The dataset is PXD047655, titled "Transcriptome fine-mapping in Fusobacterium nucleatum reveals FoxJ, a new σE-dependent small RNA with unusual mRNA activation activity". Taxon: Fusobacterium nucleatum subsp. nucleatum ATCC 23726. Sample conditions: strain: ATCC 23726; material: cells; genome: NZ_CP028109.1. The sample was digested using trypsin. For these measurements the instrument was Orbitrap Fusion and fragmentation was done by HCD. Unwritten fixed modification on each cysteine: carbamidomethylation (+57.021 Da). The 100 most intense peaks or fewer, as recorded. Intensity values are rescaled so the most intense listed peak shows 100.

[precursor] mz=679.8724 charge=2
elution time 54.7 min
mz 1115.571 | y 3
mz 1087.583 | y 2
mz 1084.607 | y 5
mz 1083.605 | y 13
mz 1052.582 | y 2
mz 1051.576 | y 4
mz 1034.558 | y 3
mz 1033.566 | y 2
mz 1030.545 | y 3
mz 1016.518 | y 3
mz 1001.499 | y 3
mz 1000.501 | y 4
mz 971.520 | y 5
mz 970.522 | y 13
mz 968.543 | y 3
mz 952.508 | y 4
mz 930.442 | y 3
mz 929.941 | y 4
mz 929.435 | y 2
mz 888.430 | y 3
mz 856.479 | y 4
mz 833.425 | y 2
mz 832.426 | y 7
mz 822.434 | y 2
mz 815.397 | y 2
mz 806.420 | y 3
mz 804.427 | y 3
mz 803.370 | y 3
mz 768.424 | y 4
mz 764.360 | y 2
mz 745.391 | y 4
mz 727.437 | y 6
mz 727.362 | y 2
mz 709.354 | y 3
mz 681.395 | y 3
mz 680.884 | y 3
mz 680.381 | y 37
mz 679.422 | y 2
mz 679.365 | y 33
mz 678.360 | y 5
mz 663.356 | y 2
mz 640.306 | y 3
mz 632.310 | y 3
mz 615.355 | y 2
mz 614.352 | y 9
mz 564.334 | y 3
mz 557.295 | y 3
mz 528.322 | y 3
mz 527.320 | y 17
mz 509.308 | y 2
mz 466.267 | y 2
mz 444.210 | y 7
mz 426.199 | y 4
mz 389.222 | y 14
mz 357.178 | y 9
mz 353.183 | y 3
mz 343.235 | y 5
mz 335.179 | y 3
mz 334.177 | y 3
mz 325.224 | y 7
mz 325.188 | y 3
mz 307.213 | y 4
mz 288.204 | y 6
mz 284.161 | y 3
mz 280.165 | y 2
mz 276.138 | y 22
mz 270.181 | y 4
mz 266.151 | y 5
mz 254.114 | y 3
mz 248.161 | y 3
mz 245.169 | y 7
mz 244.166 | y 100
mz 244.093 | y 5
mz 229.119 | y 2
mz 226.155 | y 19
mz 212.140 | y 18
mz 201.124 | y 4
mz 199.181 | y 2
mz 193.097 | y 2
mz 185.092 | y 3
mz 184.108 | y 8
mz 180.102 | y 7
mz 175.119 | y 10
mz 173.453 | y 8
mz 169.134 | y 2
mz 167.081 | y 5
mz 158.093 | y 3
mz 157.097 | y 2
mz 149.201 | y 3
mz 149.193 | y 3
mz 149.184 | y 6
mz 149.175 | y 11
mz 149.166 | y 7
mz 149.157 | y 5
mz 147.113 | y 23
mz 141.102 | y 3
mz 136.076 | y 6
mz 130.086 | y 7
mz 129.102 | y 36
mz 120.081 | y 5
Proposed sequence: M(+15.99)KLNELSPSVPK [99%]
Formula: C59H103N15O19S
Monoisotopic mass: 1357.7275 Da
Explained intensity: 61%
Bonds covered: 9 of 11
Neutral mass: 1357.730 Da
Stretches of unproven order: M1-K2, P8-S9
Fragment ions: 244.166 [y2] | 129.102 [y1-18] | 147.113 [y1] | 276.138 [b2] | 226.155 [y2-18] | 212.140 [b2-64] | 527.320 [y5] | 389.222 [b3] | 970.522 [y9] | 1083.605 [y10] | 614.352 [y6] | 357.178 [int LNE] | 245.169 [y2 M+1] | 444.210 [int NELS] | 325.224 [y3-18] | 832.426 [b7] | 130.086 [y1-17] | 727.437 [y7] | 1084.607 [y10 M+1] | 343.235 [y3] | 971.520 [y9 M+1] | 244.093 [int NE] | 266.151 [int PSV-18] | 167.081 [int SP-18] | 856.479 [y8] | 768.424 [b7-64] | 745.391 [b6] | 952.508 [y9-18] | 201.124 [int LS] | 1051.576 [b10-64] | 185.092 [int SP] | 284.161 [int PSV] | 1016.518 [b9] | 681.395 [b6-64] | 632.310 [b5] | 1115.571 [b10] | 804.427 [a7] | 528.322 [y5 M+1] | 833.425 [b7 M+1] | 509.308 [y5-18] | 815.397 [b7-17] | 157.097 [int SP-28] | 1087.583 [a10] | 615.355 [y6 M+1] | 1052.582 [b10-64 M+1]